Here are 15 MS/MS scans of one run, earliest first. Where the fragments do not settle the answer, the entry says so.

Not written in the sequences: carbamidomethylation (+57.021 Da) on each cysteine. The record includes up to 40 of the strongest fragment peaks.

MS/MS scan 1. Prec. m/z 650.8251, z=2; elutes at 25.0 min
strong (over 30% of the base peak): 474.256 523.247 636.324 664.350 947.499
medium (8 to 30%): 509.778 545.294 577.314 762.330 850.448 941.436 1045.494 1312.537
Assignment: AKS(ph)RLITSGCK (low, 60%) / AKSRLIT(ph)SGCK (very low, 15%) / AKSRLITS(ph)GCK (very low, 15%)
Source protein: Transforming acidic coiled-coil-containing protein 1 (TACC1, O75410); Organism: Homo sapiens
Fragment assignments (best match): 523.247: b4, 636.324: b5, 850.448: b7

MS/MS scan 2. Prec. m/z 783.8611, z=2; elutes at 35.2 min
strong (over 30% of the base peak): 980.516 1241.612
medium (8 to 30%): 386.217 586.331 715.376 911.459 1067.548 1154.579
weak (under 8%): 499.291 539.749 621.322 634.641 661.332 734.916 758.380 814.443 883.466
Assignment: NISSSPS(ph)VESLPGGR (very high, 99%)
Source protein: TBC1 domain family member 5 (TBC1D5, Q92609); Organism: Homo sapiens; Order not fixed by the main ion series: N1-S5, P6-S7, P12-R15
Fragment assignments: 980.516: y10-H3PO4, 1241.612: y13-H3PO4, 386.217: y4, 1154.579: y12-H3PO4, 1067.548: y11-H3PO4, 715.376: y7, 586.331: y6, 539.749: y10 2+, 814.443: y8, 883.466: y9-H3PO4, 499.291: y5, 621.322: y13-H3PO4 2+

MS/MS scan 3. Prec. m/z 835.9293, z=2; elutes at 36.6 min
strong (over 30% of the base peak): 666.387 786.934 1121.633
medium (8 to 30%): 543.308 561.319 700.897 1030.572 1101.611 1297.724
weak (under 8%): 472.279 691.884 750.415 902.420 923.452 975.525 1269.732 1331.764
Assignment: TAS(ph)PLPLRPDAPVEK (high, 90%)
Source protein: Chromodomain-helicase-DNA-binding protein 8 (CHD8, Q9HCK8); Organism: Homo sapiens; Order not fixed by the main ion series: T1-S3, P4-L5, P6-D10, P12-K15
Fragment assignments: 786.934: precursor-H3PO4 2+, 1121.633: y10, 666.387: y12 2+, 700.897: y13-H3PO4 2+, 1030.572: b10-H3PO4, 1297.724: b13-H3PO4, 543.308: y5, 1101.611: b11-H3PO4, 561.319: y10 2+, 472.279: y4, 1331.764: y12

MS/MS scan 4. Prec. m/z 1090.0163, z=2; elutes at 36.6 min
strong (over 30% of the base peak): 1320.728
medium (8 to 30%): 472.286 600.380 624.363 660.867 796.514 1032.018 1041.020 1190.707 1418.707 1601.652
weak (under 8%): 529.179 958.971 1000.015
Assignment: EQSSDLTPSGDVS(ph)PVKPLSR (low, 45%) / EQSSDLTPS(ph)GDVSPVKPLSR (very low, 10%)
Fragment assignments (best match): 1320.728: y13-H3PO4, 472.286: y4, 1041.020: precursor-H3PO4 2+, 1418.707: y13, 796.514: y7, 600.380: y5, 660.867: y13-H3PO4 2+, 529.179: b5-H2O

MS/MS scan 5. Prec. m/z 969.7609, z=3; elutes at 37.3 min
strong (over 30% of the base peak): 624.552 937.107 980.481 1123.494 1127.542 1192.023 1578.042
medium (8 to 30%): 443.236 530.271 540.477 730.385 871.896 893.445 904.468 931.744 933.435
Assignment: LNLS(ph)HSETNVHDESHFSYSLSPGNR (very low, 25%) / LNLSHS(ph)ETNVHDESHFSYSLSPGNR (very low, 25%) / LNLSHSETNVHDES(ph)HFSYSLSPGNR (very low, 20%) / LNLSHSET(ph)NVHDESHFSYSLSPGNR (very low, 15%)
Source protein: Inactive tyrosine-protein kinase PRAG1 (PRAG1, Q86YV5); Organism: Homo sapiens
Fragment assignments (best match): 937.107: precursor-H3PO4 3+, 1127.542: y10, 1123.494: y20-NH3 2+, 1192.023: y21-NH3 2+, 980.481: y9, 530.271: y5, 893.445: y8, 730.385: y7, 443.236: y4

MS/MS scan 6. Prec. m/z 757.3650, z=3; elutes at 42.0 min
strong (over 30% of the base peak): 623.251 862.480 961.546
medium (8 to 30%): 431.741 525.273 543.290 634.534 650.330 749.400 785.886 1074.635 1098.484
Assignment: RPPSPDVIVLSDNEQPSS(ph)PR (moderate, 70%) / RPPSPDVIVLSDNEQPS(ph)SPR (very low, 10%) / RPPSPDVIVLS(ph)DNEQPSSPR (very low, 5%)
Source protein: Transcriptional repressor p66-alpha (GATAD2A, Q86YP4); Organism: Homo sapiens
Fragment assignments (best match): 961.546: b9, 862.480: b8, 623.251: y5, 1098.484: y10-H3PO4, 749.400: b7, 525.273: y5-H3PO4, 1074.635: b10, 431.741: b8 2+, 650.330: b6

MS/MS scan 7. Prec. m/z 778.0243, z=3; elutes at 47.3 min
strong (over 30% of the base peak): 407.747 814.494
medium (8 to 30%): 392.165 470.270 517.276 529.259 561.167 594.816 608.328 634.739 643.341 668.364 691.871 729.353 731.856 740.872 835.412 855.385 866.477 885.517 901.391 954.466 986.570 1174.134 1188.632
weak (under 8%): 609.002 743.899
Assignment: GSLAEAVGS(ph)PPPAAT(ph)PTPTPPTR (high, 85%)
Source protein: Epsin-1 (EPN1, Q9Y6I3); Organism: Homo sapiens; Order not fixed by the main ion series: G1-A6, V7-S9, P10-T15, P16-T17, P18-T19, P20-R23
Fragment assignments: 668.364: y6, 470.270: y4, 691.871: y14-H3PO4 2+, 643.341: y13-H3PO4 2+, 1188.632: y12-H3PO4, 866.477: y8, 740.872: y14 2+, 731.856: y14-H2O 2+, 594.816: y12-H3PO4 2+, 529.259: b6

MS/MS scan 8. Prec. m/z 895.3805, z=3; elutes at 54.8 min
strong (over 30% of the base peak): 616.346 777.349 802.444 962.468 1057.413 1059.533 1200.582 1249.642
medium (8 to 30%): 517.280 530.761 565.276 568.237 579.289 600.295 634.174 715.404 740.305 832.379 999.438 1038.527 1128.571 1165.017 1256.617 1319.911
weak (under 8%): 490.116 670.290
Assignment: MKPPAACAGDMADAAS(ph)PCSVVNDLR (high, 90%)
Source protein: Thimet oligopeptidase (THOP1, P52888); Organism: Homo sapiens; Order not fixed by the main ion series: M1-D10, M11-S16, N22-R25
Fragment assignments: 802.444: y7, 962.468: y8, 616.346: y5, 1059.533: y9, 600.295: y11-H3PO4 2+, 715.404: y6, 999.438: b10, 517.280: y4, 579.289: b6-NH3

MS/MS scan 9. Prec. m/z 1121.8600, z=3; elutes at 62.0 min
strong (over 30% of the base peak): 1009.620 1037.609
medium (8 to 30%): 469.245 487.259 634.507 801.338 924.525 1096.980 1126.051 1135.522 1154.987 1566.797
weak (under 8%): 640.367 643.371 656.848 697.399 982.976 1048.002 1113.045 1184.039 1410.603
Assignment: none found

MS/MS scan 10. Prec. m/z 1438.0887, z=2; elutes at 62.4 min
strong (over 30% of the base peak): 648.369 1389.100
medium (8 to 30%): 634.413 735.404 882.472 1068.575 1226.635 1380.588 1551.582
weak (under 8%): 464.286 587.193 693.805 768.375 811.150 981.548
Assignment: SEDDS(ph)AKFDSNEEDSASVFSPSFGLK (very low, 35%) / SEDDSAKFDS(ph)NEEDSASVFSPSFGLK (very low, 30%) / S(ph)EDDSAKFDSNEEDSASVFSPSFGLK (very low, 20%)
Source protein: DNA topoisomerase 2-beta (TOP2B, Q02880); Organism: Homo sapiens
Fragment assignments (best match): 1389.100: precursor-H3PO4 2+, 648.369: y6, 735.404: y7, 882.472: y8, 1068.575: y10, 1226.635: y12, 1551.582: b14-H3PO4, 464.286: y4, 981.548: y9, 587.193: b6-H3PO4

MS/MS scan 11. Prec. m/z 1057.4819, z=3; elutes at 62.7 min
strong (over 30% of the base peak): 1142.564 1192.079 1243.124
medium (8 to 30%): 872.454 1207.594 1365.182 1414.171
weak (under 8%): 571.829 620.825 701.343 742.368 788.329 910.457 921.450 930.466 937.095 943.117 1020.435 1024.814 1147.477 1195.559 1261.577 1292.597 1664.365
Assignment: DGGNPFAEPSELDNPFQDPAVIQHRPS(ph)R (high, 90%)
Source protein: Secretory carrier-associated membrane protein 3 (SCAMP3, O14828); Organism: Homo sapiens; Order not fixed by the main ion series: D1-N4, P5-E8, P9-D13, N14-F16, Q17-D18, P19-R28
Fragment assignments: 1192.079: y20 2+, 1243.124: y22-H3PO4 2+, 1365.182: y24-H3PO4 2+, 1207.594: y21-H3PO4 2+, 1414.171: y24 2+, 872.454: y15-H3PO4 2+, 620.825: y10 2+, 788.329: b8, 921.450: y15 2+, 571.829: y10-H3PO4 2+, 742.368: y12 2+

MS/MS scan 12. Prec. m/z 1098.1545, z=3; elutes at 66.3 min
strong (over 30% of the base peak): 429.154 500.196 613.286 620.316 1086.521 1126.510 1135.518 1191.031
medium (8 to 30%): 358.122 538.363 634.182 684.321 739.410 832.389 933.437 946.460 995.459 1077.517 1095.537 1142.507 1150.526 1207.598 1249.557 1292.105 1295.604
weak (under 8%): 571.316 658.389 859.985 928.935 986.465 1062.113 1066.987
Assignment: (ac)-ADEAALALQPGGS(ph)PSAAGADREAASS(ph)PAGEPLR (low, 60%) / (ac)-ADEAALALQPGGS(ph)PSAAGADREAAS(ph)SPAGEPLR (very low, 15%) / (ac)-ADEAALALQPGGS(ph)PS(ph)AAGADREAASSPAGEPLR (very low, 10%)
Source protein: NAD-dependent protein deacetylase sirtuin-1 (SIRT1, Q96EB6); Organism: Homo sapiens
Fragment assignments (best match): 1135.518: y11, 500.196: b5, 613.286: b6, 429.154: b4, 739.410: y7, 832.389: y16 2+, 684.321: b7, 995.459: y20 2+, 358.122: b3, 946.460: y20-H3PO4 2+, 1150.526: b24 2+, 986.465: y20-H2O 2+, 571.316: y5

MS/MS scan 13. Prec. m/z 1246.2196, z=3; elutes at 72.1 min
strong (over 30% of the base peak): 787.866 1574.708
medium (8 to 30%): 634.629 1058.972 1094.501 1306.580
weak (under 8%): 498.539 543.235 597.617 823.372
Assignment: M(ox)LLQSSEGRCVYIT(ph)PMEALAEQVYMDWYEK (very low, 20%) / M(ox)LLQS(ph)SEGRCVYITPMEALAEQVYMDWYEK (very low, 5%) / M(ox)LLQSS(ph)EGRCVYITPMEALAEQVYMDWYEK (very low, 5%) / MLLQSS(ph)EGRCVYITPM(ox)EALAEQVYMDWYEK (very low, 5%)
Fragment assignments (best match): 1574.708: y12, 787.866: y12 2+, 823.372: y13 2+

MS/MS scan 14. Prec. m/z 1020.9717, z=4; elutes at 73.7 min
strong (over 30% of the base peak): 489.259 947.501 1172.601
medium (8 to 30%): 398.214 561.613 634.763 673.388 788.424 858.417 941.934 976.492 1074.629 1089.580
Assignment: FHINWEDNTEKLEDAESSNPNLQS(ph)LLSTDALPSASK (very low, 20%) / FHINWEDNTEKLEDAESS(ph)NPNLQSLLSTDALPSASK (very low, 15%) / FHINWEDNTEKLEDAES(ph)SNPNLQSLLSTDALPSASK (very low, 15%) / FHINWEDNT(ph)EKLEDAESSNPNLQSLLSTDALPSASK (very low, 10%)
Fragment assignments (best match): 489.259: y5, 634.763: b10-H2O 2+, 976.492: y10, 1089.580: y11, 673.388: y7, 788.424: y8, 398.214: b3

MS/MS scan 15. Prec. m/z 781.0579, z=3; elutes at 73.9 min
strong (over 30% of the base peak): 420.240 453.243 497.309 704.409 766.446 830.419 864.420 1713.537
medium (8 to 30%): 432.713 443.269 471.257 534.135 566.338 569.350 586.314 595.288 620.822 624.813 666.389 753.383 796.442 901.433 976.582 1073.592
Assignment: AGGTALLPGPPAPS(ph)PLPATPLS(ph)AK (high, 90%)
Source protein: Rho guanine nucleotide exchange factor 18 (ARHGEF18, Q6ZSZ5); Organism: Homo sapiens; Order not fixed by the main ion series: A1-L6, L7-L16, P17-T19, P20-K24
Fragment assignments: 766.446: y8-H3PO4, 864.420: y8, 497.309: y5-H3PO4, 453.243: b6-H2O, 830.419: y17-H3PO4 2+, 620.822: y12-H3PO4 2+, 471.257: b6, 753.383: y15-H3PO4 2+, 566.338: b7-H2O, 976.582: y10-H3PO4, 595.288: y5, 432.713: y8 2+

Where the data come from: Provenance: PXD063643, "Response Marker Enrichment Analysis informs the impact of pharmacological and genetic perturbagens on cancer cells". Taxon: Homo sapiens. Conditions of this sample: strain: MV4-11; material: acute myeloid leukaemia cell line cells; health: acute myeloid leukaemia; treatment: cytarabine; dose: 2 µM; time: 6 h; extract: phosphopeptide enrichment (TiO2). Proteins were subjected to digestion with trypsin. The experiment used Q Exactive as its mass spectrometer.